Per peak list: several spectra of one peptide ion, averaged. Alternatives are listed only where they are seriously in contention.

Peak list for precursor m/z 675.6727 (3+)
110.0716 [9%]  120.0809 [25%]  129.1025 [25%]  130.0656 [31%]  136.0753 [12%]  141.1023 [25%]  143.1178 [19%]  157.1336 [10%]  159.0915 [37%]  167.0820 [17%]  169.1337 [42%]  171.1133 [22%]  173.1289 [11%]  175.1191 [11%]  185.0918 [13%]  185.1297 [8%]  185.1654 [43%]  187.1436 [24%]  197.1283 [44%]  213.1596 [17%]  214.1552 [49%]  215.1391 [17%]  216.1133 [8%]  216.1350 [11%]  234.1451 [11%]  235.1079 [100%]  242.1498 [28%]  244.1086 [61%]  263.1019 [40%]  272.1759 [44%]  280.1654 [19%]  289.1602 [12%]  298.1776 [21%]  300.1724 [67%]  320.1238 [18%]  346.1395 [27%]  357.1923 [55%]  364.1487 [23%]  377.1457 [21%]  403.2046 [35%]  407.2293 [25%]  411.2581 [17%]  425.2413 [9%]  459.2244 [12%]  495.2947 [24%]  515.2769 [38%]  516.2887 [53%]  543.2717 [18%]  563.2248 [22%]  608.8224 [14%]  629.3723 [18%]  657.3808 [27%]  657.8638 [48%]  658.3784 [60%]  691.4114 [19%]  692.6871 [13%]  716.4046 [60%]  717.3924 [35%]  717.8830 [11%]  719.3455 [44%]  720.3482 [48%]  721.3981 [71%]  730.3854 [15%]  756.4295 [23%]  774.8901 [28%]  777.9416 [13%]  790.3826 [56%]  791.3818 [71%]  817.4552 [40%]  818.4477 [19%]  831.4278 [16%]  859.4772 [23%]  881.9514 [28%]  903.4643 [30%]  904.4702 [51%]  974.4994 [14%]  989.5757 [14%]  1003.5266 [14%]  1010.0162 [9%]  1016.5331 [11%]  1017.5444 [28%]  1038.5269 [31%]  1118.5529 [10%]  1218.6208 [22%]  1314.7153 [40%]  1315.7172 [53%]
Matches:
* DFTIDSKTNWTSLLNGGR: 0.99
Modifications: none
Cleavages seen: 12 of 17
Protein: Molybdate-binding protein ModA (modA, P37329)
Organism: Escherichia coli
Residues whose order the peaks leave open: D1-F2, D5-K7, T8-N9
Peak assignments:
imm F 120.0809
imm W 159.0915
y(1) 175.1191
a(2) 235.1079
b(2) 263.1019
y(3) 289.1602
b(3)-H2O 346.1395
b(3) 364.1487
y(4) 403.2046
b(4)-H2O 459.2244
y(5) 516.2887
y(6) 629.3723
y(7) 716.4046
y(14)^2+ 774.8901
y(8) 817.4552
y(8) isotope 818.4477
y(15)^2+ 831.4278
y(16)^2+ 881.9514
y(9) 1003.5266
y(11) 1218.6208

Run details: The sample under study is from Escherichia coli. The fragments were produced by HCD.